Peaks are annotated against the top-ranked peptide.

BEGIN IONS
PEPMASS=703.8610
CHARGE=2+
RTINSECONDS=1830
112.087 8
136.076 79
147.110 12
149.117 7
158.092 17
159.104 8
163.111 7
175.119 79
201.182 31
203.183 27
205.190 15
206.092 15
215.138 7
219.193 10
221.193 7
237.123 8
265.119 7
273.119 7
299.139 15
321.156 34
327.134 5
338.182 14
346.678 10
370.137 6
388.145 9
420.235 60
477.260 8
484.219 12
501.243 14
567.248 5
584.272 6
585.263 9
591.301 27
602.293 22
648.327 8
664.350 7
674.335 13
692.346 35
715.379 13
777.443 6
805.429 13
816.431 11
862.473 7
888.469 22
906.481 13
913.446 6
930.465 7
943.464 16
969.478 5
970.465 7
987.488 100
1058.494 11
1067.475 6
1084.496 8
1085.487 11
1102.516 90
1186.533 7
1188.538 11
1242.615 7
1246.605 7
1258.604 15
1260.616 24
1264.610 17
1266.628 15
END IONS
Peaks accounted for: 175.119 y1 | 338.182 y2 | 501.243 y3 | 602.293 y4 | 715.379 y5 | 816.431 y6 | 930.465 y7 | 987.488 y8 | 420.235 b1 | 477.260 b2 | 591.301 b3 | 692.346 b4 | 805.429 b5 | 906.481 b6 | 158.092 y1-NH3 | 321.156 y2-NH3 | 484.219 y3-NH3 | 584.272 y4-H2O | 585.263 y4-NH3 | 913.446 y7-NH3 | 969.478 y8-H2O | 970.465 y8-NH3 | 674.335 b4-H2O | 888.469 b6-H2O | 777.443 a5 | 215.138 TL internal | 237.123 TY-CO internal | 265.119 TY internal | 273.119 GNT internal | 299.139 YY-CO internal | 327.134 YY internal | 112.087 R-NH3 immonium | 136.076 Y immonium
Ranking:
1. [iTRAQ8plex]-DGNTLTYYR 0.99
Modified residues: an iTRAQ 8-plex tag on the N-terminus | Molecular formula: C55[13C]7H95N16[15N]O20 | Explained intensity: 61% | Neutral mass: 1405.707 Da

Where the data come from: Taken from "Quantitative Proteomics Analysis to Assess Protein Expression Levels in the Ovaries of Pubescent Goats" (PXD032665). The sample under study is from Capra hircus. Experimental condition: strain: Anhui white goat; material: ovary; itraq mix: prepubertal and pubertal ovaries. Peptides were produced with trypsin as the protease. What were the spectra measured on? Q Exactive HF.